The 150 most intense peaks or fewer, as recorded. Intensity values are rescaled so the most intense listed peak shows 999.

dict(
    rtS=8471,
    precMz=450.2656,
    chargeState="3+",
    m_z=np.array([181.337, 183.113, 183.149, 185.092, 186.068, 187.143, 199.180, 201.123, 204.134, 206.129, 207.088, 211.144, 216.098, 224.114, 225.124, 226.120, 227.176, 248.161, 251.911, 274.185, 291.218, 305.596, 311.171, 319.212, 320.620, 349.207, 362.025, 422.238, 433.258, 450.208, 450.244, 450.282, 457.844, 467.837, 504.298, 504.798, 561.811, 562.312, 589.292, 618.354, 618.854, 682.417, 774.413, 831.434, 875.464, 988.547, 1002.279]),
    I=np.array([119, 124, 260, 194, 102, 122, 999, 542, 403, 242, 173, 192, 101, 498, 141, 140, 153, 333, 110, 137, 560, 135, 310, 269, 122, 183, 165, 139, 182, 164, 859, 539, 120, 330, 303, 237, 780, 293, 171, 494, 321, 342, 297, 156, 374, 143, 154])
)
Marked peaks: y2 +TK (248.161); y3 +T (349.207); y8++ (504.298); y9++ +D (561.811); y10++ +I (618.354); b2 +LI (227.176); a2 (199.180); y8++ isotope (504.798); y9++ isotope (562.312); y10++ isotope (618.854)
Likeliest peptide: LIDLLRFETTK
Conf.: 0.99
Alternative assignments: none close
Mods: none; Chemical formula: C62H105N15O18; Calculated mass: 1347.7762 Da; Precursor mass error: -0.9 ppm; Explained intensity: 31%; Cleavages seen: 5 of 10; From protein: Chaperone protein HtpG (htpG, Q8KE61); Protein's organism: Chlorobaculum tepidum; Measured neutral mass: 1347.775 Da

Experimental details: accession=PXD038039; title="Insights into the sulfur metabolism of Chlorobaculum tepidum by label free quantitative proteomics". In terms of species, the sample is from Chlorobaculum tepidum TLS. The sample: material: whole cell lysate; time: 40 hours post incubation. Proteins were proteolysed with trypsin. The data were collected using HCD fragmentation.